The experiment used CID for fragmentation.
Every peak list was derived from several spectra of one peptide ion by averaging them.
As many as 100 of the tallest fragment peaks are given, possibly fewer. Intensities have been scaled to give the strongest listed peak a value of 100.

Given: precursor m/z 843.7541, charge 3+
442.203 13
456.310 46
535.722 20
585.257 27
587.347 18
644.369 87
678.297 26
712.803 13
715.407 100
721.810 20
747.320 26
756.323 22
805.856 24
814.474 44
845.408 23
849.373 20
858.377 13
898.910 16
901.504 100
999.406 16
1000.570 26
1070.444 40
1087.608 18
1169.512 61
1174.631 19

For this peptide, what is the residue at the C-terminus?
It is lysine (K).

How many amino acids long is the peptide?
Residues: 25.

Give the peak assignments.
456.310 y4, 587.347 y5 +M, 644.369 y6 +G, 715.407 y7 +A, 814.474 y8 +V, 901.504 y9 +S, 1000.570 y10 +V, 1087.608 y11 +S, 1174.631 y12 +S, 999.406 b10, 1070.444 b11 +A, 535.722 b11(2+), 1169.512 b12 +V, 585.257 b12(2+), 678.297 b13(2+) +W, 721.810 b14(2+) +S, 858.377 b17(2+) +SVS, 712.803 b14-H2O(2+), 756.323 b15-H2O(2+), 805.856 b16-H2O(2+), 849.373 b17-H2O(2+), 898.910 b18-H2O(2+)

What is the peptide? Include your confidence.
MVGEHGDSSVAVWSSVSVAGMPVLK
Confidence: 99%

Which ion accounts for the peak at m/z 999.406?
m/z 999.406 is labelled b10, which refers to the first 10 residues (MVGEHGDSSV), charge 1+.

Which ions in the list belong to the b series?
b10, b11, b12, b13, b14 and b17.

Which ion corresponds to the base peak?
At m/z 901.504: y9, corresponding to the last 9 residues (SVAGMPVLK), charge 1+.

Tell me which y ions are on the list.
y4, y5, y6, y7, y8, y9, y10, y11 and y12.